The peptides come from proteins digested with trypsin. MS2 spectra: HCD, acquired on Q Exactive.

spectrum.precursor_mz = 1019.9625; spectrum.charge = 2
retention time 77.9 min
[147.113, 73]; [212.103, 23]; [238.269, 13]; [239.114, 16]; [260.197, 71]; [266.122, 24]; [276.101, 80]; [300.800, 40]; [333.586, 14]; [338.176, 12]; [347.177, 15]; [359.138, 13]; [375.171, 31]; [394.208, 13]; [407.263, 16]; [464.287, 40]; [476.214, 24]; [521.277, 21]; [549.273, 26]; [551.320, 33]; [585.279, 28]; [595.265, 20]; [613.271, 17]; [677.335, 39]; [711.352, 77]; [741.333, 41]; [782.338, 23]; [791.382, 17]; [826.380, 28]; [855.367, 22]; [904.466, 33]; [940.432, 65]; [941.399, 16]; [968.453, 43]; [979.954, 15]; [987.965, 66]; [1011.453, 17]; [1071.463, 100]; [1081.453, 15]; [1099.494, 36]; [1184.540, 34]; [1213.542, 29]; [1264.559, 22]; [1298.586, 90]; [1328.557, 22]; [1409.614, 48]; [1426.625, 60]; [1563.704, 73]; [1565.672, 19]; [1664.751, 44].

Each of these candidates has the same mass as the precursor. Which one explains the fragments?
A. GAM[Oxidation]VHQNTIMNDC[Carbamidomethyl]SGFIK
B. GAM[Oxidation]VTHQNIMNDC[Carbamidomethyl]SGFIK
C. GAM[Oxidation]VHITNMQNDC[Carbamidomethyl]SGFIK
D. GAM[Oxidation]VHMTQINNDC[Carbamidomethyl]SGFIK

The peptide is GAM[Oxidation]VTHQNIMNDC[Carbamidomethyl]SGFIK (B). Counting the matched b and y ions gives 18 for A, 24 for B, 14 for C and 14 for D.

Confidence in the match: 0.99
Peak labels:
147.11: y1
260.20: y2
407.26: y3
464.29: y4
551.32: y5
711.35: y6
826.38: y7
940.43: y8
1071.46: y9
1184.54: y10
1298.59: y11
1426.63: y12
1563.70: y13
1664.75: y14
276.10: b3
375.17: b4
476.21: b5
613.27: b6
741.33: b7
855.37: b8
968.45: b9
1099.49: b10
1213.54: b11
1328.56: b12
1409.61: y12-NH3
212.10: b3-CH4SO
549.27: b6-CH4SO
595.27: b6-H2O
677.34: b7-CH4SO
791.38: b8-CH4SO
904.47: b9-CH4SO
347.18: a4
585.28: a6
987.97: p-CH4SO++
1011.45: p-NH3++
239.11: TH internal
266.12: HQ internal